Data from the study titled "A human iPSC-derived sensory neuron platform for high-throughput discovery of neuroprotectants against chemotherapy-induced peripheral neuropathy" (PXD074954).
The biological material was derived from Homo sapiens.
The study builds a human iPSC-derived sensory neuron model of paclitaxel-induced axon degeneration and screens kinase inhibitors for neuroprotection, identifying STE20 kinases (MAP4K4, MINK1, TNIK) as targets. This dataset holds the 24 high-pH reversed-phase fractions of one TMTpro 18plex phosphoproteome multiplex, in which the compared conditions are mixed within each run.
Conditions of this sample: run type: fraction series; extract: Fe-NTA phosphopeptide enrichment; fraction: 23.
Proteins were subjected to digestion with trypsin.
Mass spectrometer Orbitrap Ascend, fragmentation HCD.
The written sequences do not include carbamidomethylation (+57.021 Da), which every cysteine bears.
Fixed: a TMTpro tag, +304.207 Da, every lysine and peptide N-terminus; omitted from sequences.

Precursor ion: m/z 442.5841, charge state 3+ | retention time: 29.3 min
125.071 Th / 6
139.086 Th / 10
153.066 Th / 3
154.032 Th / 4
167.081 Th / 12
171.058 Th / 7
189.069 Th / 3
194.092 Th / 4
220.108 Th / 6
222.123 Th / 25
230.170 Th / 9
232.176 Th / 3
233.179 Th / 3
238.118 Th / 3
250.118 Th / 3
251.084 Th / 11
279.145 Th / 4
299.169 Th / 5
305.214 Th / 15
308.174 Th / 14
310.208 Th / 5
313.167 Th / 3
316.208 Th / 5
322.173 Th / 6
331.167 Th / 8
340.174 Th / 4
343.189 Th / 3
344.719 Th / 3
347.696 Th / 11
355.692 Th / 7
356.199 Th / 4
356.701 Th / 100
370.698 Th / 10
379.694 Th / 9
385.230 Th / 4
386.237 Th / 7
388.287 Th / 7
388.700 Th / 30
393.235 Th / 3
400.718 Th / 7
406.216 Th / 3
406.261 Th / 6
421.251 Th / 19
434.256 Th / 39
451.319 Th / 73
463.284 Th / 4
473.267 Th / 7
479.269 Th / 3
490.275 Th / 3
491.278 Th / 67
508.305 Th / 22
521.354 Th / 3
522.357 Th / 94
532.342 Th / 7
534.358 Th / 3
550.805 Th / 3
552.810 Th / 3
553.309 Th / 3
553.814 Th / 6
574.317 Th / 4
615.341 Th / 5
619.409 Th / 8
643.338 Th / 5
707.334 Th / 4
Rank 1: EGM[+15.9949]S[-18.0106]PAK
Confidence: 0.90
Error: -0.1 ppm
Intensity explained: 46%
Protein match: Serine/threonine-protein kinase PRP4 homolog (PRP4K, Q13523)
Residues: 90-96
Species: Homo sapiens
Ion assignments:
220.108  int S[-18.0106]PA-H2O
238.118  int S[-18.0106]PA
305.214  whole tag
310.208  y3 2+
344.719  y4 2+
406.261  a1
421.251  p-CH4SO 3+
434.256  b1
451.319  y1
463.284  a2
473.267  b2-H2O
491.278  b2
522.357  y2
574.317  b3-CH4SO
619.409  y3
643.338  b4-CH4SO
707.334  b4